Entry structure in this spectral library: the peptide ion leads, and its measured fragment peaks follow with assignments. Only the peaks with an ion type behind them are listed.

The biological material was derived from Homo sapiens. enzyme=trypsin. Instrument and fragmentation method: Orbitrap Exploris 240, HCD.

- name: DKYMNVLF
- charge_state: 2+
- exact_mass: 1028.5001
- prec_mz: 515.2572
120.081/999 "Imm-F"
136.076/201 "Imm-Y"
166.086/580 "y1"
185.165/44 "int VL-CO"
186.123/63 "int NV-CO"
213.160/70 "int VL"
214.121/50 "int NV"
226.118/49 "b2-H2O"
244.129/85 "b2"
246.089/43 "int MN"
279.172/124 "y2"
389.186/46 "b3-H2O"
407.195/57 "b3"
409.154/86 "int YMN"
538.233/59 "b4"
635.250/223 "b5-NH3"
652.278/119 "b5"
733.338/66 "b6-H2O"
734.324/117 "b6-NH3"
751.343/200 "b6"
Confidence: 0.99